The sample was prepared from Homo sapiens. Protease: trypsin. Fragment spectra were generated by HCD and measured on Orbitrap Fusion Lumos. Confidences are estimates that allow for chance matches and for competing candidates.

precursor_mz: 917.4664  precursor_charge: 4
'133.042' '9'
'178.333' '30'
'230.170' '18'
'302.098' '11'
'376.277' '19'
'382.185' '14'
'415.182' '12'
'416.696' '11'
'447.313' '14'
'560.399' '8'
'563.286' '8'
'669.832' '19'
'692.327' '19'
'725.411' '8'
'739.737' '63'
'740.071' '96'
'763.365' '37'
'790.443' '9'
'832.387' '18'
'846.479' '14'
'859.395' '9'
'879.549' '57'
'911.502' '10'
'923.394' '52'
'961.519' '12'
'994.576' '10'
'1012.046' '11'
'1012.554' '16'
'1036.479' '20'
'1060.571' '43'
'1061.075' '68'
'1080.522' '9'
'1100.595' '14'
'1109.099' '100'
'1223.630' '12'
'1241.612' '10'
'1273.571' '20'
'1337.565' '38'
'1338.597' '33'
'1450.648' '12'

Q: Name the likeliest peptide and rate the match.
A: (tmt)-WM(ox)EAC(cam)LGEDLPPTTELEEGLRN(deam)GVYLAK(tmt)
Confidence in the match: highly likely, 95%

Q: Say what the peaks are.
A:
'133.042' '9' immonium C(cam)
'178.333' '30' ?
'230.170' '18' whole tag
'302.098' '11' int(GED)
'376.277' '19' y1
'382.185' '14' ?
'415.182' '12' int(LGED)
'416.696' '11' ?
'447.313' '14' y2
'560.399' '8' y3
'563.286' '8' b2
'669.832' '19' ?
'692.327' '19' b3
'725.411' '8' y11 2+
'739.737' '63' y18 3+
'740.071' '96' y18 3+ 13C
'763.365' '37' b4
'790.443' '9' ?
'832.387' '18' ?
'846.479' '14' y13 2+
'859.395' '9' b5-CH4SO
'879.549' '57' y6
'911.502' '10' ?
'923.394' '52' b5
'961.519' '12' y15 2+
'994.576' '10' y7
'1012.046' '11' y16 2+
'1012.554' '16' y16 2+ 13C
'1036.479' '20' b6
'1060.571' '43' y17 2+
'1061.075' '68' y17 2+ 13C
'1080.522' '9' ?
'1100.595' '14' y18-NH3 2+
'1109.099' '100' y18 2+
'1223.630' '12' ?
'1241.612' '10' ?
'1273.571' '20' b9-CH4SO
'1337.565' '38' b9
'1338.597' '33' ?
'1450.648' '12' b10

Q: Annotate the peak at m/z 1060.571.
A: The ion y17 2+ accounts for m/z 1060.571: the last 17 residues (PTTELEEGLRNGVYLAK), charge 2+.